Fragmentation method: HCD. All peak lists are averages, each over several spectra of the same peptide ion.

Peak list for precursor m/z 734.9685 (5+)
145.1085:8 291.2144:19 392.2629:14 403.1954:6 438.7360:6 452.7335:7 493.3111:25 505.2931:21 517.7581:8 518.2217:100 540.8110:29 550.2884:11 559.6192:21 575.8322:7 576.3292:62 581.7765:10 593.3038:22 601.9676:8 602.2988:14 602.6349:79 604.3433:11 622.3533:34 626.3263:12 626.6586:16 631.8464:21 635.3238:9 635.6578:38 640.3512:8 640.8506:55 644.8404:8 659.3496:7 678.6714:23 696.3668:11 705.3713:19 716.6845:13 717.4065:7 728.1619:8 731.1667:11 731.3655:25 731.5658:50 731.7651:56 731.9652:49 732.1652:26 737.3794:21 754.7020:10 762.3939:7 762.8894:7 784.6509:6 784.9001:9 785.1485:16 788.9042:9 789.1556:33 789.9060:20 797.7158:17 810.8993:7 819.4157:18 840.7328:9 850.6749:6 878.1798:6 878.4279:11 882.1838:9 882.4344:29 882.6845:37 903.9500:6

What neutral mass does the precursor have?
Taking the proton mass 1.00728 off the m/z and then multiplying by 5 gives 3669.806 Da.

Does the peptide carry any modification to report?
Yes. Present: an iTRAQ 4-plex tag on the N-terminus, an iTRAQ 4-plex tag on K5, an iTRAQ 4-plex tag on K9, an iTRAQ 4-plex tag on K20 and an iTRAQ 4-plex tag on K25.

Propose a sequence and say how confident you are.
(itraq4)-EEDNK(itraq4)EENK(itraq4)QEVENNEEAAK(itraq4)DETTK(itraq4), 99%

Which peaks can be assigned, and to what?
tag ion (145.1085), y1 (291.2144), y2 (392.2629), b2 (403.1954), b5++ (452.7335), y3 (493.3111), y6++ (505.2931), b3 (518.2217), y7++ (540.8110), b10+++ (559.6192), y8++ (576.3292), b7++ (581.7765), b11+++ (602.6349), y4-H2O (604.3433), y4 (622.3533), y9-H2O++ (631.8464), b12+++ (635.6578), y9++ (640.8506), b13+++ (678.6714), y10-H2O++ (696.3668), y10++ (705.3713), b14+++ (716.6845), parent-H2O^5 (731.3655), parent-NH3^5 (731.5658), parent-NH3^5 isotope (731.7651), parent-NH3^5 2nd isotope (731.9652), parent-NH3^5 3rd isotope (732.1652), y5 (737.3794), b15+++ (754.7020), y11++ (762.3939), y11++ isotope (762.8894), b16+++ (797.7158), y12-NH3++ (810.8993), y12++ (819.4157), b17+++ (840.7328)

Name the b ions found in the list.
b2, b3, b5, b7, b10, b11, b12, b13, b14, b15, b16 and b17.

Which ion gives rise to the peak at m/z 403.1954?
m/z: 403.1954 | Ion: b2 | Description: the first 2 residues (EE), charge 1+

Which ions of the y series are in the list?
y1, y2, y3, y4, y5, y6, y7, y8, y9, y10, y11 and y12.